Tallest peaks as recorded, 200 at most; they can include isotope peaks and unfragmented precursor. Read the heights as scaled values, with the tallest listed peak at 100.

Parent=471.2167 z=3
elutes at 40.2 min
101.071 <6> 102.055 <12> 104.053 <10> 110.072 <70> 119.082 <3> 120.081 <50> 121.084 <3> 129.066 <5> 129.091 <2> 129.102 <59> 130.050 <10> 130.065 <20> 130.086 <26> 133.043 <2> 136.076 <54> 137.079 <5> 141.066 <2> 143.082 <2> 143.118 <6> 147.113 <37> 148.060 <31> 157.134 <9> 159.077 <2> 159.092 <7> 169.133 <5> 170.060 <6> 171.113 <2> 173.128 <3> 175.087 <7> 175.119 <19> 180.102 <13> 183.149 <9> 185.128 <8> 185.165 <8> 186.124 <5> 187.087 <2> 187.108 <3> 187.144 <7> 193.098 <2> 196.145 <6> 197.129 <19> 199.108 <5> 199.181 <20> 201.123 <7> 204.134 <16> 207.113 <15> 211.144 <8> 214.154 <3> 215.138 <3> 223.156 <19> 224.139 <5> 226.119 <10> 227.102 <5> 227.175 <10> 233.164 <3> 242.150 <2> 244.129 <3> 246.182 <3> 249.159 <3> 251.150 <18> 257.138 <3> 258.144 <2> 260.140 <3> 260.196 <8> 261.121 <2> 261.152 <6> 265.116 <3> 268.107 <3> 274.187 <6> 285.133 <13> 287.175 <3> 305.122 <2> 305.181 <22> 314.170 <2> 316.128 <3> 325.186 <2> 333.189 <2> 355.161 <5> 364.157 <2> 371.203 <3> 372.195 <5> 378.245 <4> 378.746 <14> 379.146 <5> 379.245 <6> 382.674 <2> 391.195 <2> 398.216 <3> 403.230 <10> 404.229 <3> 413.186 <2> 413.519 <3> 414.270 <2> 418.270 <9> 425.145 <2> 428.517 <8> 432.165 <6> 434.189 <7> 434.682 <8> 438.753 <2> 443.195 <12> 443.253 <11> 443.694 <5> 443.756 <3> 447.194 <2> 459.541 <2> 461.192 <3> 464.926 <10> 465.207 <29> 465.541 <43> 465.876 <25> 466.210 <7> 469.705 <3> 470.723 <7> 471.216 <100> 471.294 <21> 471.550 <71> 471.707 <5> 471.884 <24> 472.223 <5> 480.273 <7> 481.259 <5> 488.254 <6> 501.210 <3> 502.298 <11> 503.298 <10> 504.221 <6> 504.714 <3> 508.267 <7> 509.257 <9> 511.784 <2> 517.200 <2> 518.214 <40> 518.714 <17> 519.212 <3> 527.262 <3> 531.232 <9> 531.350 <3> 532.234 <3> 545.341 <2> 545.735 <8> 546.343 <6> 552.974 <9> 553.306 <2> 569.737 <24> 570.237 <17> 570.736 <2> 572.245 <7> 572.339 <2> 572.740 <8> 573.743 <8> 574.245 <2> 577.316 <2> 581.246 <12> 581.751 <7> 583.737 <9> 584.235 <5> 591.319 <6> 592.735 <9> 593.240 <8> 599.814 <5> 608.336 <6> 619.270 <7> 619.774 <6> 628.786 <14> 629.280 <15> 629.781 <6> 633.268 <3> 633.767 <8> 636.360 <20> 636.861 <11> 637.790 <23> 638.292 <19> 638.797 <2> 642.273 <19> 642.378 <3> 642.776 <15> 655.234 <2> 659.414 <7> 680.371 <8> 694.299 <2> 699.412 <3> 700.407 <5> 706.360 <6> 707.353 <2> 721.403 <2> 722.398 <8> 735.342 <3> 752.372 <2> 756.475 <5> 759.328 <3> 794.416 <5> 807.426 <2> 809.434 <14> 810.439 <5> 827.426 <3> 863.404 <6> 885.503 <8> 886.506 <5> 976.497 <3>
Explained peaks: [(147.113, "y1"), (246.182, "y2"), (443.195, "y8²⁺"), (581.246, "y10²⁺"), (637.790, "y11²⁺"), (251.150, "b2"), (398.216, "b3"), (527.262, "b4"), (461.192, "b8²⁺"), (518.214, "b9²⁺"), (583.737, "b10²⁺"), (633.268, "b11²⁺"), (129.102, "y1-H2O"), (130.086, "y1-NH3"), (434.189, "y8-H2O²⁺"), (434.682, "y8-NH3²⁺"), (572.245, "y10-H2O²⁺"), (572.740, "y10-NH3²⁺"), (628.786, "y11-H2O²⁺"), (629.280, "y11-NH3²⁺"), (223.156, "a2"), (465.541, "precursor-NH3³⁺"), (471.216, "precursor³⁺"), (102.055, "imm. E"), (104.053, "imm. M"), (110.072, "imm. H"), (120.081, "imm. F"), (121.084, "imm. F 13C"), (443.694, "y8²⁺ 13C"), (465.876, "precursor-NH3³⁺ 13C"), (466.210, "precursor-NH3³⁺ 13C2"), (471.550, "precursor³⁺ 13C"), (471.884, "precursor³⁺ 13C2"), (518.714, "b9²⁺ 13C"), (519.212, "b9²⁺ 13C2"), (581.751, "y10²⁺ 13C"), (584.235, "b10²⁺ 13C"), (629.781, "y11-NH3²⁺ 13C"), (638.292, "y11²⁺ 13C"), (638.797, "y11²⁺ 13C2")]
Assignment: HLFEGGLENMVK plus a calcium ion in place of two protons (+37.947 Da), site not determined (good, 90%)
Protein match: Troponin T (PSYICH_LOCUS3557, A0A9P0CMD6)
Position in protein: 283-294
Species: Psylliodes chrysocephalus
Observed mass: 1410.628 Da

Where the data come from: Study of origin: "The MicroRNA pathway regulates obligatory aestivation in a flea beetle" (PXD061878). The specimen is from Psylliodes chrysocephalus. Conditions of this sample: material: whole body, adult females (pool of 4). The proteins had been digested by trypsin. Spectra were acquired by HCD fragmentation; the instrument was Q Exactive.